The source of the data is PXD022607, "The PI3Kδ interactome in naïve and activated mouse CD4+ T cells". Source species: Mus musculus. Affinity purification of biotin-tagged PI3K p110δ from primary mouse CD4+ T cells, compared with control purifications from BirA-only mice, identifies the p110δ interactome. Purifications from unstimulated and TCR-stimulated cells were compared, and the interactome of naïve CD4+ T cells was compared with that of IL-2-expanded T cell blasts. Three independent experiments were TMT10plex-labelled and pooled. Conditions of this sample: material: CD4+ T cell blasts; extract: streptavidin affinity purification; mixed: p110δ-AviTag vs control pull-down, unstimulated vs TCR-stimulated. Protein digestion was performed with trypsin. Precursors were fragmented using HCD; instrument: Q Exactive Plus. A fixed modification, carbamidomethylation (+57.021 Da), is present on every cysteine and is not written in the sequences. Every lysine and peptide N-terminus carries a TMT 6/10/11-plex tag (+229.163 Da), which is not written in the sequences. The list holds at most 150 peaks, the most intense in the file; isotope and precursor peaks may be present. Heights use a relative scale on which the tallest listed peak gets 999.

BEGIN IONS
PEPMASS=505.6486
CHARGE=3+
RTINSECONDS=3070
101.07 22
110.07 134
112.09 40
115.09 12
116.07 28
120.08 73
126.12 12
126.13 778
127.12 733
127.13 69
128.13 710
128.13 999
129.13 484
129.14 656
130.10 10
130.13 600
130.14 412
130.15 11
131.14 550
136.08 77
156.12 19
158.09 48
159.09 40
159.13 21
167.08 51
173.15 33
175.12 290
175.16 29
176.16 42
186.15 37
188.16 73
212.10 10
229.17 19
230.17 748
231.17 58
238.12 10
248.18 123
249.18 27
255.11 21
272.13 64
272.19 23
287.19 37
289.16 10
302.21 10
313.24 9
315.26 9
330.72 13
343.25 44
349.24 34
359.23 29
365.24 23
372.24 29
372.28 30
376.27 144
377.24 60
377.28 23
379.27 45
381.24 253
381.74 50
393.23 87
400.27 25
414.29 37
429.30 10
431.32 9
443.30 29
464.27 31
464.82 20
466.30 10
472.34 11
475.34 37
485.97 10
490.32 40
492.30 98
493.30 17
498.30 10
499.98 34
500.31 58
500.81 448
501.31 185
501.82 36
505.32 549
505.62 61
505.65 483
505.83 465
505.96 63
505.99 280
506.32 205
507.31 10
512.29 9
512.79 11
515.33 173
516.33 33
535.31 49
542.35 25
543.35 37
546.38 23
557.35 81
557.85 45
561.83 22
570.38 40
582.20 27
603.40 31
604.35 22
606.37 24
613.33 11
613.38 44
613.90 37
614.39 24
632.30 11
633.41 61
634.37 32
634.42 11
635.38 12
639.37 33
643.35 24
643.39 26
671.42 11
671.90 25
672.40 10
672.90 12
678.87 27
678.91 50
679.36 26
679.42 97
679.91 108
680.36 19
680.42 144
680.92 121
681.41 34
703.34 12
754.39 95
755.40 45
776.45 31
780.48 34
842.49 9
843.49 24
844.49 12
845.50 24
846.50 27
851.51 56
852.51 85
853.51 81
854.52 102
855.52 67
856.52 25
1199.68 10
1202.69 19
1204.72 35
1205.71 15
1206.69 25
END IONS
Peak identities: y1 (175.12), y2 (289.16), y4 (515.33), b1 (287.19), b2 (400.27), b3^2+ (379.27), b4^2+ (443.30), b5^2+ (500.81), b6^2+ (557.35), b7^2+ (613.90), y1-NH3 (158.09), y2-NH3 (272.13), y4-NH3 (498.30), y5-NH3 (613.33), y8-NH3^2+ (606.37), b5-NH3^2+ (492.30), a2 (372.28), precursor-NH3^3+ (499.98), precursor^3+ (505.65), imm(Q) (101.07), imm(R-NH3) (112.09), tag ion (230.17), reporter ion (126.12), reporter ion (126.13), reporter ion (127.12), reporter ion (127.13), reporter ion (128.13), reporter ion (128.13), reporter ion (129.13), reporter ion (129.14), reporter ion (130.13), reporter ion (130.14), reporter ion (130.15), reporter ion (131.14), tag ion isotope (231.17), precursor-NH3^3+ isotope (500.31), b5^2+ isotope (501.31), b5^2+ 2nd isotope (501.82), precursor^3+ isotope (505.99), precursor^3+ 2nd isotope (506.32), y4 isotope (516.33), b6^2+ isotope (557.85), b7^2+ isotope (614.39)
Best match: GIKQDLINR (prob. 0.99)
Elemental formula: C61[13C]8H121N17[15N]2O18
Monoisotopic mass: 1513.9346 Da
Precursor mass error: -7.0 ppm
Matched intensity: 65%
Cleavages seen: 8 of 8
Protein match: SAP domain-containing ribonucleoprotein (Sarnp, Q9D1J3)
Protein positions: 29-37
Protein's organism: Mus musculus
Order taken from the database: none